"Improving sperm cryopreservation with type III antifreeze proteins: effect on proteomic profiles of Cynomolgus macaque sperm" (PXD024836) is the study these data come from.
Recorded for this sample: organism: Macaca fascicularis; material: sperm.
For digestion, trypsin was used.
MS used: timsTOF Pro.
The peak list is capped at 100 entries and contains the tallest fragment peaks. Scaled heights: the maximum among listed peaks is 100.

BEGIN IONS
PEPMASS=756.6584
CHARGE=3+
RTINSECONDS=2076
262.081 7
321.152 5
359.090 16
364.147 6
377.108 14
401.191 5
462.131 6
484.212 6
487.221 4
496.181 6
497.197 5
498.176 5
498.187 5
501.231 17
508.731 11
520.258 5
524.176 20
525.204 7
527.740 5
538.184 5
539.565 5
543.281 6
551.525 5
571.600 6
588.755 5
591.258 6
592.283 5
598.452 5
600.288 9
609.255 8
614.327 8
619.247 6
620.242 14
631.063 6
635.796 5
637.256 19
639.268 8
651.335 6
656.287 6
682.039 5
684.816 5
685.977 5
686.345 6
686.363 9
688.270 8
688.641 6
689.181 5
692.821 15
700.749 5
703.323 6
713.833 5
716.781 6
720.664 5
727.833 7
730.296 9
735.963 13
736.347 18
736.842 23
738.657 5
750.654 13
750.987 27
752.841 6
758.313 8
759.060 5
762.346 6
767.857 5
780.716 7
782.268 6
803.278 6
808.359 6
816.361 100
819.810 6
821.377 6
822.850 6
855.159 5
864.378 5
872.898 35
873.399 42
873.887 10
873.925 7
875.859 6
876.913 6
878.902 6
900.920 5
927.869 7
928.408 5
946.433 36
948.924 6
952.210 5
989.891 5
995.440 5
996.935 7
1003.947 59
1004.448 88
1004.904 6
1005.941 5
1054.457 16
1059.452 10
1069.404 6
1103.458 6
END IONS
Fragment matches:
  614.33 y4
  600.29 y9^2
  635.80 y10^2
  692.82 y11^2
  736.35 y12^2
  816.36 y13^2
  872.90 y14^2
  946.43 y15^2
  1003.95 y16^2
  1054.46 y17^2
  262.08 b2
  377.11 b3
  524.18 b4
  637.26 b5
  1069.40 b9
  321.15 y2-NH3
  484.21 y3-NH3
  727.83 y12-NH3^2
  864.38 y14-NH3^2
  995.44 y16-NH3^2
  619.25 b5-H2O
  875.86 b15-NH3^2
  496.18 a4
  750.65 precursor-H2O^3
  750.99 precursor-NH3^3
  364.15 int TDF
  736.84 y12^2 M+1
  873.40 y14^2 M+1
  1004.45 y16^2 M+1
What it could be: {"C(+57.02)TDFLC(+57.02)SNADRDQAIYYR": 0.90}
Modifications: carbamidomethylation on C1 and carbamidomethylation on C6
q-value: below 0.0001
Residues whose order the peaks leave open: D10-A14, I15-R18